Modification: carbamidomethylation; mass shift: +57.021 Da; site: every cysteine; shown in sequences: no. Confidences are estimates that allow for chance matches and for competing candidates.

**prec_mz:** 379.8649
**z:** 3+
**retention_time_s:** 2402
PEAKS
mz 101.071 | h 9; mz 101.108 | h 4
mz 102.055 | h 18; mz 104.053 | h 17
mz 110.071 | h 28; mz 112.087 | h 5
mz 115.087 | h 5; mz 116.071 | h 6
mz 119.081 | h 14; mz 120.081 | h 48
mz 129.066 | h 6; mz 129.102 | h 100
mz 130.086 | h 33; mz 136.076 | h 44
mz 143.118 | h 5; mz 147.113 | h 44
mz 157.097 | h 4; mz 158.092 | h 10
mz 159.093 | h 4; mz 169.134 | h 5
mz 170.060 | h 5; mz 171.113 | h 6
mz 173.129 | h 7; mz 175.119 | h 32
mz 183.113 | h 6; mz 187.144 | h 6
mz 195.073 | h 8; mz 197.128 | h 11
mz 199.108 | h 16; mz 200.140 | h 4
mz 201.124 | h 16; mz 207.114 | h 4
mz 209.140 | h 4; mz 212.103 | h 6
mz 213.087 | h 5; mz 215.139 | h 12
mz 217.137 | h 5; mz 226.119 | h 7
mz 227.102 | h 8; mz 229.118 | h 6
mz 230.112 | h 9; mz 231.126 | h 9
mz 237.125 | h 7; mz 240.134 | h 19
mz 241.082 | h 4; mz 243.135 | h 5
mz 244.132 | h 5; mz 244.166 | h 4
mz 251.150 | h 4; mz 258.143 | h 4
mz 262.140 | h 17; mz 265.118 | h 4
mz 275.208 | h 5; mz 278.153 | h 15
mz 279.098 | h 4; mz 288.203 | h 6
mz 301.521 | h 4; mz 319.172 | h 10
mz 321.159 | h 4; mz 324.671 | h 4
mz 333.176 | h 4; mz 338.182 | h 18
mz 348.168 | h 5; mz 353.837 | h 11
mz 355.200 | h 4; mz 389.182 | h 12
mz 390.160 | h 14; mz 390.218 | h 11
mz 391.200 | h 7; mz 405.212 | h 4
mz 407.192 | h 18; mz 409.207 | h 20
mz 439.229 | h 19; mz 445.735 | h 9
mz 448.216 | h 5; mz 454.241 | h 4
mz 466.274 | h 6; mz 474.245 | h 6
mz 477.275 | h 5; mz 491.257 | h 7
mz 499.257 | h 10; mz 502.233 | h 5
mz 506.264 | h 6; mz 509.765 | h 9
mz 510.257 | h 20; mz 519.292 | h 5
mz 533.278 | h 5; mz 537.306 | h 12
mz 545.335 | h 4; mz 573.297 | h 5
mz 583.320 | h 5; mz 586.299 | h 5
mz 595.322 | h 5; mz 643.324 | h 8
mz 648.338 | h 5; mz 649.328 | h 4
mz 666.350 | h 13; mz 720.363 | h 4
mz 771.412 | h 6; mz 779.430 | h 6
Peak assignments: 147.113 [y1], 262.140 [y2], 409.207 [y3], 537.306 [y4], 666.350 [y5], 779.430 [y6], 390.218 [y6 2+], 230.112 [b2], 129.102 [y1-H2O], 130.086 [y1-NH3], 244.132 [y2-H2O], 391.200 [y3-H2O], 519.292 [y4-H2O], 648.338 [y5-H2O], 649.328 [y5-NH3], 324.671 [y5-H2O 2+], 445.735 [y7-H2O 2+], 509.765 [y8-H2O 2+], 510.257 [y8-NH3 2+], 212.103 [b2-H2O], 213.087 [b2-NH3], 405.212 [EKF internal], 101.071 [imm. Q], 101.108 [imm. K], 102.055 [imm. E], 120.081 [imm. F]
Putative peptide: TQELEKFDK (0.99)
Modified residues: none | Precursor mass error: +1.3 ppm | Matched intensity: 40% | Cleavages seen: 7 of 8 | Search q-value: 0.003 | Protein: Thymosin beta (DPMN_113171, A0A9D4KH13) | Location: 76-84 | Measured neutral mass: 1136.573 Da | Cleavage: one end was not made by the enzyme

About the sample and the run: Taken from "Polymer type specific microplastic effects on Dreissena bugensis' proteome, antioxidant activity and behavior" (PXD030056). The sample material stems from Dreissena rostriformis bugensis. Digestive gland lysed in urea/thiourea/CHAPS buffer, sonicated, reduced, alkylated and trypsin-digested in solution; nano-LC on PepMap C18 (50 cm) with 170 min gradient; Q Exactive HF-X data-dependent acquisition, top 15. Sample conditions: material: digestive gland. Digestion: trypsin. Spectra were acquired on Q Exactive HF-X.